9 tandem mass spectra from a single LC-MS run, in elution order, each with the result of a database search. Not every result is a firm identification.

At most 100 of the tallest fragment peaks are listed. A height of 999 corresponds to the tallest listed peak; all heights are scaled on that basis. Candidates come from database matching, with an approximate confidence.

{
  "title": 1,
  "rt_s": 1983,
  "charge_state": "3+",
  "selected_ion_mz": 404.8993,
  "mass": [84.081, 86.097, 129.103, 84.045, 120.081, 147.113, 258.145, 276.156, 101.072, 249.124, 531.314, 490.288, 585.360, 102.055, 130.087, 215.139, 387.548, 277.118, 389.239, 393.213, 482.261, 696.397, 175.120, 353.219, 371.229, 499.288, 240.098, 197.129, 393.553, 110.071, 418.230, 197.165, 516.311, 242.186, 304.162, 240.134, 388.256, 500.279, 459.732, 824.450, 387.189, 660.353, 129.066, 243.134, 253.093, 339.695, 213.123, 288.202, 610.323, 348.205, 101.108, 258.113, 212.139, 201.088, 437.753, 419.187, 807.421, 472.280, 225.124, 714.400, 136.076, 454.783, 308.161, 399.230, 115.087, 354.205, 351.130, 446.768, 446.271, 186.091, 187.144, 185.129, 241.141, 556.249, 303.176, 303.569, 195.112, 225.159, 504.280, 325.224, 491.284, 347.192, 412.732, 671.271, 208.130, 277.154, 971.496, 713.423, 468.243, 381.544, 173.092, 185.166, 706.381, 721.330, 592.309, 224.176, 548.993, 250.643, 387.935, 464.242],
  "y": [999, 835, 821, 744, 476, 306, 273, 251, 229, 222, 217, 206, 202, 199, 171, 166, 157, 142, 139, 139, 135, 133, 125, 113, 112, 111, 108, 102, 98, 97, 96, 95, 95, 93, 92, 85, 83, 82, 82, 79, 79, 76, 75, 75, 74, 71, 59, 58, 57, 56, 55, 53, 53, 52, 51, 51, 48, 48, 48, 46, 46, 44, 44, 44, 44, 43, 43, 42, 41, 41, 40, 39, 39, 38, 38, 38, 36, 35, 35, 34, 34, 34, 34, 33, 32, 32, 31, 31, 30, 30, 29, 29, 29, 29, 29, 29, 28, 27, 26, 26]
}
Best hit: KIEQQ[Ammonia-loss]LTLEK
Reliability: possible
Next best: KIEQ[Ammonia-loss]QLTLEK [unlikely]
Ion assignments for the first candidate:
imm E-H2O: 84.045
imm K-NH3: 84.081
imm L/I: 86.097
imm Q: 101.072
a1: 101.108
imm E: 102.055
y1-H2O: 129.103
y1-NH3: 130.087
y1: 147.113
b2-H2O: 224.176
b2-NH3: 225.159
b4-H2O++: 241.141
b2: 242.186
y2-H2O: 258.145
y2: 276.156
b3-H2O: 353.219
b3-NH3: 354.205
b3: 371.229
y3: 389.239
b7++: 412.732
y4-H2O: 472.280
b4-NH3: 482.261
y4: 490.288
b4: 499.288
y5-H2O: 585.360
b5-H2O: 592.309
b5: 610.323
y6-H2O: 696.397
b6-NH3: 706.381
y6: 714.400
b7-NH3: 807.421
b7: 824.450
y8: 971.496

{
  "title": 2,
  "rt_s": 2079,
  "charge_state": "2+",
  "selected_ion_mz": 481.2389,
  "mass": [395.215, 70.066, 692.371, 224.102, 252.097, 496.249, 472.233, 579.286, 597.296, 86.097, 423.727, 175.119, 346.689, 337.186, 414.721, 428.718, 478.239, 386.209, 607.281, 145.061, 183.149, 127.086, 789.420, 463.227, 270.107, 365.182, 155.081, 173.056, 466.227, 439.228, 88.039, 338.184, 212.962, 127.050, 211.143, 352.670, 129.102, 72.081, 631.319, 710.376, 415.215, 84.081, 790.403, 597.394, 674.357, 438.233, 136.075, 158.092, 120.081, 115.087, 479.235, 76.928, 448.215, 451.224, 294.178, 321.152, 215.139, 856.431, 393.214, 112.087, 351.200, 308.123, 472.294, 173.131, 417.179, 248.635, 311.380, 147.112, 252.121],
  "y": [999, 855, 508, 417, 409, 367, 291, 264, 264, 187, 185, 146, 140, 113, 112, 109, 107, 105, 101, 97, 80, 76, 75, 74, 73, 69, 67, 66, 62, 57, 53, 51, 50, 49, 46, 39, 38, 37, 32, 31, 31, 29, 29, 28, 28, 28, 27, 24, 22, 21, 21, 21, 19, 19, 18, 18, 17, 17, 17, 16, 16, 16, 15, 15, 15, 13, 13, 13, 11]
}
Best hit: DGPLT[Dehydrated]GTYR
Reliability: likely
Next best: -
Ion assignments:
imm P: 70.066
imm L/I: 86.097
a1: 88.039
imm R-NH3: 112.087
int(GP-CO): 127.086
imm Y: 136.075
a2: 145.061
int(GP): 155.081
y1-NH3: 158.092
b2: 173.056
y1: 175.119
int(PL-CO): 183.149
int(PL): 211.143
b3-H2O: 252.097
b3: 270.107
int(PLT[Dehydrated]): 294.178
y2-NH3: 321.152
y2: 338.184
y6++: 346.689
int(GPLT[Dehydrated]): 351.200
b4-H2O: 365.182
y7-H2O++: 386.209
y7++: 395.215
y8-H2O++: 414.721
y8-NH3++: 415.215
y8++: 423.727
a5: 438.233
y3: 439.228
b5-H2O: 448.215
b5: 466.227
p-H2O++: 472.233
y4-H2O: 478.239
y4: 496.249
y5: 579.286
y6-H2O: 674.357
y6: 692.371
y7: 789.420

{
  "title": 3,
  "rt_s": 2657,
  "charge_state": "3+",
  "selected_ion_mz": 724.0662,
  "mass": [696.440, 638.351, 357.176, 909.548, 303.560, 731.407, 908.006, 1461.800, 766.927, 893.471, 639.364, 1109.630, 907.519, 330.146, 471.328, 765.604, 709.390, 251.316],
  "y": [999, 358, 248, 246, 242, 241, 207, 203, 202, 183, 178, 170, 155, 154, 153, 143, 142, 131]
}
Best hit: PTSAPAIAPSPAAEGGVPGAPVKK
Reliability: probable
Next best: -
Ion assignments:
b4: 357.176
y4: 471.328
b7: 638.351
y14++: 639.364
y7: 696.440
b8: 709.390
y16++: 731.407
y17++: 766.927
b10: 893.471
y20++: 907.519
y10: 909.548
y12: 1109.630
y16: 1461.800

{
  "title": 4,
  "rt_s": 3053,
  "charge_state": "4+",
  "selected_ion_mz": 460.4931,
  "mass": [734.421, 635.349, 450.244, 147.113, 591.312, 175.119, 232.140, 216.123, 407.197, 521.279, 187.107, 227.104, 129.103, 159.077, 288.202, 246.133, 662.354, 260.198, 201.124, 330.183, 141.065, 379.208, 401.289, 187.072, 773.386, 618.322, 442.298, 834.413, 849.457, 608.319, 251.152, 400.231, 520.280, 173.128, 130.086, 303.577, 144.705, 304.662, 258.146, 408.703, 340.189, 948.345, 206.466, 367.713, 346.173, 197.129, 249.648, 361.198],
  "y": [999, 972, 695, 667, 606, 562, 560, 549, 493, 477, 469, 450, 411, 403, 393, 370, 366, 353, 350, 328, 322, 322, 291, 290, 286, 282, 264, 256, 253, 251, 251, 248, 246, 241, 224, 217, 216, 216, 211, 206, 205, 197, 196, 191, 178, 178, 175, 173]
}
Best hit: HLQAASPELTQAAIMEK as its M+1 isotope
Reliability: confident
Next best: -
Ion assignments:
y1-H2O: 129.103
y1-NH3: 130.086
y1: 147.113
b2: 251.152
y2-H2O: 258.146
b6++: 304.662
int(PEL): 340.189
b3-H2O: 361.198
b3: 379.208
y3: 407.197
b8-H2O++: 408.703
b4: 450.244
y4: 520.280
b5: 521.279
y5: 591.312
b6: 608.319
y6: 662.354
y7-NH3: 773.386
b8: 834.413

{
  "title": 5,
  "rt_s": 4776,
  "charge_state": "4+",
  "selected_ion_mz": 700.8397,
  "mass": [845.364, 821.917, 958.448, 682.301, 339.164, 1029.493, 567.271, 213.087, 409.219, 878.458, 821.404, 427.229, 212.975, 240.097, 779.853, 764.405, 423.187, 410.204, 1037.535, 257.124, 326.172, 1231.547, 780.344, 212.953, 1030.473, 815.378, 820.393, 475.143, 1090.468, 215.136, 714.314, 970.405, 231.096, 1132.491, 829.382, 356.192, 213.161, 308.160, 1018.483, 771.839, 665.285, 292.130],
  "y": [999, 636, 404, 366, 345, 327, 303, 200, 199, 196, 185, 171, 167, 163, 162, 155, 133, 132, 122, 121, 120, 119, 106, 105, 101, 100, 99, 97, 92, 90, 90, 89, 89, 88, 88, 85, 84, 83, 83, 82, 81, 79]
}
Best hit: QQVAPM[Oxidation]DDETGKELVLALYDYQEK as its M+1 isotope
Reliability: probable
Next best: -
Ion assignments:
int(ET-H2O): 213.087
int(ET): 231.096
b2-NH3: 240.097
b2: 257.124
int(YQ): 292.130
b3-NH3: 339.164
b3: 356.192
b4-H2O: 409.219
b4-NH3: 410.204
y6++: 423.187
b4: 427.229
y4: 567.271
y5-NH3: 665.285
y5: 682.301
b13-H2O++: 714.314
b14++: 779.853
y21+++: 815.378
b15-H2O++: 820.393
b15++: 829.382
y6: 845.364
y7: 958.448
y8: 1029.493

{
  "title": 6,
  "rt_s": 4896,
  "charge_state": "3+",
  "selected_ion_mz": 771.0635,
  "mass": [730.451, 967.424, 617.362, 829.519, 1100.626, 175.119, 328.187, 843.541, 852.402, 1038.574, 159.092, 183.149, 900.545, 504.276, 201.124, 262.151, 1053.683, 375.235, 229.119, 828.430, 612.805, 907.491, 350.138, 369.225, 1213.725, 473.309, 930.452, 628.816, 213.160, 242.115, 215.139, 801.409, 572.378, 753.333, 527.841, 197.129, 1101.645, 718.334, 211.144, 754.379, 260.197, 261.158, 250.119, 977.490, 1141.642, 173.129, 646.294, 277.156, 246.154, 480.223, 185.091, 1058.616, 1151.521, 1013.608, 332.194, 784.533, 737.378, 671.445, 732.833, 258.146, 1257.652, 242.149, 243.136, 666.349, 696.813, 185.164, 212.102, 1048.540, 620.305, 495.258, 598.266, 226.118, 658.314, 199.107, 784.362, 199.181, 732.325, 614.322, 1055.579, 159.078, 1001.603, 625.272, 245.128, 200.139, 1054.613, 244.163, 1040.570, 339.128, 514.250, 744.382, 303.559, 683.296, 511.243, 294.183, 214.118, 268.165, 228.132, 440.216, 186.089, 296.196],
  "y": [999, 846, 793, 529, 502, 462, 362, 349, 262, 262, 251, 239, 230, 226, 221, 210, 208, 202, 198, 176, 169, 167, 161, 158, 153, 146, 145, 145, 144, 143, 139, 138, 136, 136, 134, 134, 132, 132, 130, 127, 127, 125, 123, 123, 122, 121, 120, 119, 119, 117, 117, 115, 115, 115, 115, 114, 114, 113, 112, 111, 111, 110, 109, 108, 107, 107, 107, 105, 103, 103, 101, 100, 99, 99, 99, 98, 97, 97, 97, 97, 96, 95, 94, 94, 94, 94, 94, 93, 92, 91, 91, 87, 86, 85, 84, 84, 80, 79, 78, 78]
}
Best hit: DSWVHGAVDPSTGTAVLLELSR as its M+1 isotope
Reliability: confident
Next best: -
Ion assignments:
imm W: 159.092
y1: 175.119
int(GAV): 228.132
y2-NH3: 245.128
y2: 262.151
y3: 375.235
y4: 504.276
y5: 617.362
b5: 625.272
b13-H2O++: 646.294
b14-H2O++: 696.813
y6: 730.451
b15-H2O++: 732.325
b15-H2O++ M+1: 732.833
b7: 753.333
y7: 829.519
b8: 852.402
y8: 900.545
b9: 967.424
y9: 1001.603
y10: 1058.616
y11-H2O: 1141.642
b11: 1151.521

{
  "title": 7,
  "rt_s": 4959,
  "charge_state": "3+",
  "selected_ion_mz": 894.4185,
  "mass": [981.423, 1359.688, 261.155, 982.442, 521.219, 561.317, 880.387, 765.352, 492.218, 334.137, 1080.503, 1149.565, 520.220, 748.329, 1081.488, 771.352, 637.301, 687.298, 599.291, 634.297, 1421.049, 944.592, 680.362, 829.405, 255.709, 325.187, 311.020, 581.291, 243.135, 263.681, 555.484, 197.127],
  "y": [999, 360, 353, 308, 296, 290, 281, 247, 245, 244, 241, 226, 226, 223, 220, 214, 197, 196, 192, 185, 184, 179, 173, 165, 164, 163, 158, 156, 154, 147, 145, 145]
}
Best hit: ELENLIANLGTGDEMVTDQAFEDR as its M+1 isotope
Reliability: probable
Next best: -
Ion assignments:
b2: 243.135
b5-H2O: 581.291
y5: 637.301
y6-NH3: 748.329
y6: 765.352
y7: 880.387
y8: 981.423
y9: 1080.503

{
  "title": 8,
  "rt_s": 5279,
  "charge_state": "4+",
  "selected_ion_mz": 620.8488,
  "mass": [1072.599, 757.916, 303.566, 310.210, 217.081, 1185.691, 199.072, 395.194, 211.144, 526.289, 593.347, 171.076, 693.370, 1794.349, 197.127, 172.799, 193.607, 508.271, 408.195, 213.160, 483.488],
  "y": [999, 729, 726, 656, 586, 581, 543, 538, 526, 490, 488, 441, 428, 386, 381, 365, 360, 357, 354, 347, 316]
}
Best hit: ESPVIPLVESELLADILEEVRK as its M+2 isotope
Reliability: possible
Next best: -
Ion assignments:
int(PV): 197.127
b2-H2O: 199.072
int(IP): 211.144
int(VI): 213.160
b2: 217.081
int(PVI): 310.210
b4-H2O: 395.194
b5-H2O: 508.271
b5: 526.289
y10++: 593.347
y13++: 757.916
y9: 1072.599
y10: 1185.691

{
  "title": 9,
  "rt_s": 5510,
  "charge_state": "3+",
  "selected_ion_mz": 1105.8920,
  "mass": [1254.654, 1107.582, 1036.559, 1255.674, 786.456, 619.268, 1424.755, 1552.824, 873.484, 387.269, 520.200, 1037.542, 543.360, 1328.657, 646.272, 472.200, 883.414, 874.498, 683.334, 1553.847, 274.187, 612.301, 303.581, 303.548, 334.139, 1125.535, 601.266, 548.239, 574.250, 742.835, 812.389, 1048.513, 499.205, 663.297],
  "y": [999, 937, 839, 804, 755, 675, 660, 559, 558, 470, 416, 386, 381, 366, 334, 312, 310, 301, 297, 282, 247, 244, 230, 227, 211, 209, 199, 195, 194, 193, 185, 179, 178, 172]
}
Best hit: AFDADVPDASQIAEAFLQGLFAYSGWGVLVR as its M+2 isotope
Reliability: probable
Next best: -
Ion assignments:
y2: 274.187
b3: 334.139
y3: 387.269
b5: 520.200
y5: 543.360
b6-H2O: 601.266
b6: 619.268
y7: 786.456
y8: 873.484
y9: 1036.559
y10: 1107.582
y11: 1254.654
y13: 1424.755
y14: 1552.824

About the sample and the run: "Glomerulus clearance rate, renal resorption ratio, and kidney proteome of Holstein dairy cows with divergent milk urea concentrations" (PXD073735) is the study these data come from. The analysed material came from Bos taurus. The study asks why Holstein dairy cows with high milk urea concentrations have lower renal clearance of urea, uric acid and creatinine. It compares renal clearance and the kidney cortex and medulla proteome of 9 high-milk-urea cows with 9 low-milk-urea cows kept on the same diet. Sample conditions: strain: German Holstein; material: kidney cortex and medulla; medium: total mixed ration, 15% crude protein. Proteins were digested with trypsin. The data come from Q Exactive HF.